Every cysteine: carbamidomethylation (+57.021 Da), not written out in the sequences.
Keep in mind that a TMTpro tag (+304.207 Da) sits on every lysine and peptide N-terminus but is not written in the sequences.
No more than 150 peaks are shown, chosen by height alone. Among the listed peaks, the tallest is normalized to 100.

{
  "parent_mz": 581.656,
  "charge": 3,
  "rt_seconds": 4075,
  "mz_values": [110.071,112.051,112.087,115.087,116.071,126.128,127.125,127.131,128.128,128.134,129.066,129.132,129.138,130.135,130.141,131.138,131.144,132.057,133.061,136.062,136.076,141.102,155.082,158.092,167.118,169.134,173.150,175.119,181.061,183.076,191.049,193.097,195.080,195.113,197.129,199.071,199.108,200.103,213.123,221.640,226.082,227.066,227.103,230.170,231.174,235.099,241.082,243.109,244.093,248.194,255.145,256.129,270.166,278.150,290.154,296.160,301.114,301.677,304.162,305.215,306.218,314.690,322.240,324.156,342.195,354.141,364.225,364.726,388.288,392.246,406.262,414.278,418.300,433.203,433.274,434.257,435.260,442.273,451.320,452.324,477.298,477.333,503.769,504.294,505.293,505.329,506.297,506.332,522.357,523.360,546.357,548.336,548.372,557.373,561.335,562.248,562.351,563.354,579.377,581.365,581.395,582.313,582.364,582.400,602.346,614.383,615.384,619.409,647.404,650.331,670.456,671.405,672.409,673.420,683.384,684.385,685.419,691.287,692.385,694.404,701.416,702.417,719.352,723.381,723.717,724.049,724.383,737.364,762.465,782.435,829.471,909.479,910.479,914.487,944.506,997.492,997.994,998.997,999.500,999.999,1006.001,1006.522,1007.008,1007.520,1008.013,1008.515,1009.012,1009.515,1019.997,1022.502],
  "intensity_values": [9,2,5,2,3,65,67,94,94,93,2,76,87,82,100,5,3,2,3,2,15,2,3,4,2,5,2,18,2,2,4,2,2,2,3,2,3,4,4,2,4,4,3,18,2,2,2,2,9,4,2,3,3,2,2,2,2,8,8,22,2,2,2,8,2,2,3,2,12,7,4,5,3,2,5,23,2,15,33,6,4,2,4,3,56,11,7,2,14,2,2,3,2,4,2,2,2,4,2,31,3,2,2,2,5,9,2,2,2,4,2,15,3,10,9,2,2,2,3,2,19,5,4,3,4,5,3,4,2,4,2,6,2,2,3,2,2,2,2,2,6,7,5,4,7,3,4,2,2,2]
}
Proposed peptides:
1. EAPVQDQGYK - high, 90%
Explained intensity: 69%
Neutral mass: 1741.946 Da
Order taken from the database: none
Fragment ions:
reporter	126.128
reporter	127.125
reporter	127.131
reporter	128.128
reporter	128.134
reporter	129.132
reporter	129.138
reporter	130.135
reporter	130.141
reporter	131.138
reporter	131.144
imm(Y)	136.076
internal DQG	301.114
intact tag	305.215
intact tag M+1	306.218
a1+	406.262
b1+	434.257
b1+ M+1	435.260
y1+	451.320
y1+ M+1	452.324
a2+	477.298
b2+	505.293
b2+ M+1	506.297
b3+	602.346
y2+	614.383
y2+ M+1	615.384
y3+	671.405
y3+ M+1	672.409
a4+	673.420
b4+	701.416
b4+ M+1	702.417
y4-NH3+	782.435
b5+	829.471
y5+	914.487
b6+	944.506

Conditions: Material from Homo sapiens was analysed. The study asks how a gain-of-function mutation in the ubiquitin ligase adaptor KLHL24 causes heart failure. It compares patient-derived induced pluripotent stem cell cardiomyocytes carrying the mutation with gene-repaired isogenic controls by TMT proteomics, and patient left ventricle tissue with control tissue by label-free proteomics. Cardiomyocytes were lysed in SDS, reduced, alkylated, digested with trypsin, labelled with TMTpro, pooled and split into 20 high-pH fractions. FFPE heart tissue was digested label-free. Both were run on nanoLC C18 with Orbitrap Exploris 480 DDA. Protease used: trypsin. Instrument: Orbitrap Exploris 480, HCD.